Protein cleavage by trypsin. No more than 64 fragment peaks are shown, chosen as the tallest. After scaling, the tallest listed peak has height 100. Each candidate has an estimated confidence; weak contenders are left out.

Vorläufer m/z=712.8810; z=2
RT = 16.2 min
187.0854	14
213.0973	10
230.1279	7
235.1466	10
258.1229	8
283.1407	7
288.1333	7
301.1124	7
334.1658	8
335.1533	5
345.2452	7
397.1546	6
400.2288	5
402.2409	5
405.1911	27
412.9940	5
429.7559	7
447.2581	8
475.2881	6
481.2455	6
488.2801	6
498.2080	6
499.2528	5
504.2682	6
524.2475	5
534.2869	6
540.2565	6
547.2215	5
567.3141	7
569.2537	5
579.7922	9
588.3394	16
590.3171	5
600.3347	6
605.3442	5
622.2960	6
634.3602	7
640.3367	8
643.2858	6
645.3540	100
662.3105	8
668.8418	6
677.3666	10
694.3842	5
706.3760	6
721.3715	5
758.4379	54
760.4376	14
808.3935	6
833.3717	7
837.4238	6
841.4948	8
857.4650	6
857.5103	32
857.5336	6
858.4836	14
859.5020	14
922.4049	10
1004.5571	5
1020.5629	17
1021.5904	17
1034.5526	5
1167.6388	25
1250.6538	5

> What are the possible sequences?
AWFYVLGENVVK (99%)

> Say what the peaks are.
y6 (645.3540), y7 (758.4379), y8 (857.5103), b3 (405.1911), y10 (1167.6388), y9 (1020.5629), y5 (588.3394), y11^2 (677.3666), b2 (258.1229), a2 (230.1279), y3 (345.2452), int(GEN) (301.1124), y11-17^2 (668.8418), b7 (837.4238)

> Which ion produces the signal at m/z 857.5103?
The ion observed at m/z 857.5103 is y8. It represents the last 8 residues (VLGENVVK), charge 1+.